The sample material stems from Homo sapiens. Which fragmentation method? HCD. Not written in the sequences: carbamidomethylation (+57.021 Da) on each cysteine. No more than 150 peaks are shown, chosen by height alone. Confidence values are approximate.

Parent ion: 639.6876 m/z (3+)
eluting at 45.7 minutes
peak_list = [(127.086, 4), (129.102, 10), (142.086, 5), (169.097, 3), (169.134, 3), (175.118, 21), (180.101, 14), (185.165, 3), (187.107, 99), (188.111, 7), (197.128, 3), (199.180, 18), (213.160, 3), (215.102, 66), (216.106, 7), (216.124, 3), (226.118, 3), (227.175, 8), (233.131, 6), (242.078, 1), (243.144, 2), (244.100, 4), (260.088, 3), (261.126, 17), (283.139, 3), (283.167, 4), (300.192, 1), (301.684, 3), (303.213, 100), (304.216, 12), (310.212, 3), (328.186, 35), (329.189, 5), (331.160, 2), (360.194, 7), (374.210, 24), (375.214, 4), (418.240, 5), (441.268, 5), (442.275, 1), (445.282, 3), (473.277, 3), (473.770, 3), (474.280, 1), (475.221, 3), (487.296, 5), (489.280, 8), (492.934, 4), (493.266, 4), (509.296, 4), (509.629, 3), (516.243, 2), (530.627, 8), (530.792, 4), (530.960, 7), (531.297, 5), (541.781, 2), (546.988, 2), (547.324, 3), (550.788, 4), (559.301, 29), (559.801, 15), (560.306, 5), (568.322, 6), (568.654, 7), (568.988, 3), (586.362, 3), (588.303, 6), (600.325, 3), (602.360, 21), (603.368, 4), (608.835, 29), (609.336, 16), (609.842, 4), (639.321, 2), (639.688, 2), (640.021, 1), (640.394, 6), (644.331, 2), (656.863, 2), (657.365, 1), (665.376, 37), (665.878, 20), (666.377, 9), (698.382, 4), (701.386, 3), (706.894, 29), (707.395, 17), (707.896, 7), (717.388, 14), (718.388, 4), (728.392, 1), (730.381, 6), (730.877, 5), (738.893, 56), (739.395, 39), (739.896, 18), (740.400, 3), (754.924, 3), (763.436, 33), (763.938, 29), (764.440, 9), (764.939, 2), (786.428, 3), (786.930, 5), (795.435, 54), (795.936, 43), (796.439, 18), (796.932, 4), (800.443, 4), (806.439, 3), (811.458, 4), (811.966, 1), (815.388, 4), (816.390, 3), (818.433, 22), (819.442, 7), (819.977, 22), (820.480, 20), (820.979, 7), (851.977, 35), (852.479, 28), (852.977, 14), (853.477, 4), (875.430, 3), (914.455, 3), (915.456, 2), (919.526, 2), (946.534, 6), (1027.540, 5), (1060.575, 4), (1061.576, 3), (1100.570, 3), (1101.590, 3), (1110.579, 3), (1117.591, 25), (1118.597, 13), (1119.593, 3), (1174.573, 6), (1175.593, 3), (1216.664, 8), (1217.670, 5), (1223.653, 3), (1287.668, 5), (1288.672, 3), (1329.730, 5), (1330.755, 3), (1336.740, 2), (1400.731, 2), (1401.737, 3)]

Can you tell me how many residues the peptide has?
Its length is 17 residues.

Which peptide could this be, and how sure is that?
DVIIM[Oxidation]LVGNKTDLADKR (0.99)

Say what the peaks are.
175.12 is y1, 303.21 is y2, 418.24 is y3, 489.28 is y4, 602.36 is y5, 301.68 is y5^2+, 717.39 is y6, 818.43 is y7, 946.53 is y8, 473.77 is y8^2+, 1060.58 is y9, 530.79 is y9^2+, 1117.59 is y10, 559.30 is y10^2+, 1216.66 is y11, 608.84 is y11^2+, 665.38 is y12^2+, 738.89 is y13^2+, 795.44 is y14^2+, 530.63 is y14^3+, 851.98 is y15^2+, 568.32 is y15^3+, 215.10 is b2, 328.19 is b3, 441.27 is b4, 588.30 is b5, 701.39 is b6, 1100.57 is y10-17, 550.79 is y10-17^2+, 600.33 is y11-17^2+, 656.86 is y12-17^2+, 706.89 is y13-64^2+, 730.38 is y13-17^2+, 763.44 is y14-64^2+, 786.43 is y14-18^2+, 786.93 is y14-17^2+, 819.98 is y15-64^2+, 187.11 is a2, 300.19 is a3, 560.31 is a5, 639.69 is precursor^3+, 185.17 is internal-VI-28, 199.18 is internal-II-28, 213.16 is internal-VI, 227.18 is internal-II, 233.13 is internal-IM[Oxidation]-28, 243.14 is internal-NK, 261.13 is internal-IM[Oxidation], 360.19 is internal-M[Oxidation]LV, 374.21 is internal-IIM[Oxidation], 473.28 is internal-VIIM[Oxidation], 487.30 is internal-IIM[Oxidation]L, 188.11 is a2 isotope, 216.11 is b2 isotope, 304.22 is y2 isotope, 329.19 is b3 isotope, 375.21 is internal-IIM[Oxidation] isotope, 442.28 is b4 isotope, 474.28 is internal-VIIM[Oxidation] isotope, 530.96 is y14^3+ isotope, 531.30 is y14^3+ 2nd isotope, 559.80 is y10^2+ isotope, 568.65 is y15^3+ isotope, 568.99 is y15^3+ 2nd isotope, 603.37 is y5 isotope, 609.34 is y11^2+ isotope, 609.84 is y11^2+ 2nd isotope, 640.02 is precursor^3+ isotope, 657.37 is y12-17^2+ isotope, 665.88 is y12^2+ isotope, 666.38 is y12^2+ 2nd isotope, 707.40 is y13-64^2+ isotope, 707.90 is y13-64^2+ 2nd isotope, 718.39 is y6 isotope, 730.88 is y13-17^2+ isotope, 739.40 is y13^2+ isotope, 739.90 is y13^2+ 2nd isotope, 740.40 is y13^2+ 3rd isotope, 763.94 is y14-64^2+ isotope, 764.44 is y14-64^2+ 2nd isotope, 764.94 is y14-64^2+ 3rd isotope, 795.94 is y14^2+ isotope, 796.44 is y14^2+ 2nd isotope, 819.44 is y7 isotope, 820.48 is y15-64^2+ isotope, 820.98 is y15-64^2+ 2nd isotope, 852.48 is y15^2+ isotope, 852.98 is y15^2+ 2nd isotope, 853.48 is y15^2+ 3rd isotope, 1061.58 is y9 isotope, 1118.60 is y10 isotope, 1119.59 is y10 2nd isotope, 1217.67 is y11 isotope